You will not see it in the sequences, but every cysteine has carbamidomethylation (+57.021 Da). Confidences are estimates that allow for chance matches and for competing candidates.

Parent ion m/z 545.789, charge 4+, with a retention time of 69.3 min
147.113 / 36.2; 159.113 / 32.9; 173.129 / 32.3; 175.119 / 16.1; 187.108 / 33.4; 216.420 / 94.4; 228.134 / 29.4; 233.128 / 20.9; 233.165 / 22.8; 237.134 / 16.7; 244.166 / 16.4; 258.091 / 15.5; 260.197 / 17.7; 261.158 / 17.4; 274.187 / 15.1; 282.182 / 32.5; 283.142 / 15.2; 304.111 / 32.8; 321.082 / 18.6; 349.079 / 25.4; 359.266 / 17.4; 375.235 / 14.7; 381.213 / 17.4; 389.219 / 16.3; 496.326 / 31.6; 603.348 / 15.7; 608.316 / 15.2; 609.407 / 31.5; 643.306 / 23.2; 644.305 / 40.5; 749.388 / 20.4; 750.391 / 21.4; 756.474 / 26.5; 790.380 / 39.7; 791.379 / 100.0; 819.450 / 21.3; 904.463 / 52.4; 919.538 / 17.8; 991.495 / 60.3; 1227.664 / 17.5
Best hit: PYKPGQAYVPCYFIHVLK - very likely, 90%
Modified residues: only the fixed ones
Formula: C106H154N24O24S
Calculated mass: 2179.1289 Da
Explained intensity: 19%
Cleavages seen: 8 of 17
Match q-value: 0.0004
Neutral mass: 2179.127 Da
Residues the ladder does not order: P1-K3, P4-C11
Fragment matches:
* 147.113 = y1
* 233.128 = a2
* 260.197 = y2
* 359.266 = y3
* 389.219 = b3
* 496.326 = y4
* 609.407 = y5
* 756.474 = y6
* 919.538 = y7

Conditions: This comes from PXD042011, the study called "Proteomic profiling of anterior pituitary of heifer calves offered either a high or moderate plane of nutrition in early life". Taxonomy: Bos taurus. Sample conditions: material: anterior pituitary; treatment: high plane of nutrition; time: 21 weeks of age. The sample was digested using trypsin. How were the spectra acquired? On Q Exactive HF, using HCD.